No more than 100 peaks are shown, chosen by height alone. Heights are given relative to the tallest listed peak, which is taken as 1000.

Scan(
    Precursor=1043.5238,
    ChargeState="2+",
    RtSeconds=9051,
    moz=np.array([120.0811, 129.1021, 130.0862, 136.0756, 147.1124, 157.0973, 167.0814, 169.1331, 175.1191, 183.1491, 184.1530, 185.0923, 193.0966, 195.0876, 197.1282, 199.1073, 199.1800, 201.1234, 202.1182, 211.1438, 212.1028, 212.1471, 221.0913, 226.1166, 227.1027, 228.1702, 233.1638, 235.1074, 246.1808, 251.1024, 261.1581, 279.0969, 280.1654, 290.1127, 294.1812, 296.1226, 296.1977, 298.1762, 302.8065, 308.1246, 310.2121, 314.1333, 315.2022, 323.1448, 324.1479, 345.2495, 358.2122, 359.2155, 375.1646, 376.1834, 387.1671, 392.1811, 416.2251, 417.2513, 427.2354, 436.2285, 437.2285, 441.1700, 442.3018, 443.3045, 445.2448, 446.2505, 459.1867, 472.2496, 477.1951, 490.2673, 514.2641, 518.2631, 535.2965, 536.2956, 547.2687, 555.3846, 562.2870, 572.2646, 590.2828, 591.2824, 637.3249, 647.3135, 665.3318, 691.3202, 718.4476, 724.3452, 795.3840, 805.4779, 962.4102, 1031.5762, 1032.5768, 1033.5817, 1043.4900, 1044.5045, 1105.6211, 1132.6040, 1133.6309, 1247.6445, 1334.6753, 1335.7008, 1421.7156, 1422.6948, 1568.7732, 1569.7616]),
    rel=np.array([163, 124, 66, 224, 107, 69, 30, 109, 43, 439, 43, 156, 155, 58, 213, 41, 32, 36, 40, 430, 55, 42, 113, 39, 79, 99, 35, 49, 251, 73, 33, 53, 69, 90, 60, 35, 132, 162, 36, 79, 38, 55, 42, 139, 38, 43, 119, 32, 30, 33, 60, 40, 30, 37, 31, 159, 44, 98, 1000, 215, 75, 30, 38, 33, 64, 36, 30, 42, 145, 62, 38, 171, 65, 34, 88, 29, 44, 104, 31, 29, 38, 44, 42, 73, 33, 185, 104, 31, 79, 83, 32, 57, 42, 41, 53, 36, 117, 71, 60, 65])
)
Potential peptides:
1) GYSPLFSSDTPESYLPVVK (very strong)
Share of listed intensity explained: 54%; Stretches of unproven order: G1-Y2, P4-L5, D9-T10, P11-E12
Fragment assignments:
y_1	147.1124
y_2	246.1808
y_3	345.2495
y_4	442.3018
y_5	555.3846
y_6	718.4476
y_7	805.4779
y_9	1031.5762
y_11	1247.6445
y_12	1334.6753
y_13	1421.7156
y_14	1568.7732
b_2	221.0913
b_3	308.1246
b_5	518.2631
b_6	665.3318
y_1-18	129.1021
y_1-17	130.0862
y_2-18	228.1702
b_3-18	290.1127
b_4-18	387.1671
b_6-18	647.3135
a_2	193.0966
a_5	490.2673
internal SPL-18	280.1654
internal DTP-18	296.1226
internal PVV	296.1977
internal SPL	298.1762
internal LPV	310.2121
internal DTP	314.1333
internal PLF	358.2122
internal SPLF	445.2448
internal PESY	477.1951
internal PESYL	590.2828
immonium F	120.0811
immonium Y	136.0756
internal PLF+i	359.2155
y_4+i	443.3045
internal SPLF+i	446.2505
internal PESYL+i	591.2824
y_9+i	1032.5768
y_9+2i	1033.5817
Probably co-isolated: GHQIVPSSSLVPNNDPTLLFTNAGMNQFK, charge 3, m/z 1042.86; its peaks: b_2 195.0876, y_2 294.1812, b_3 323.1448, b_4 436.2285, b_5 535.2965, y_6 724.3452, y_7 795.3840

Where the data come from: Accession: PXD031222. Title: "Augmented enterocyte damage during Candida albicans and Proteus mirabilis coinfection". The study covers Candida albicans and Proteus mirabilis HI4320. Sample conditions: strain: HI4320; medium: KBM cell culture medium; treatment: none (unconditioned medium); time: 5 h. The enzyme used for digestion was trypsin. Source instrument: Q Exactive HF.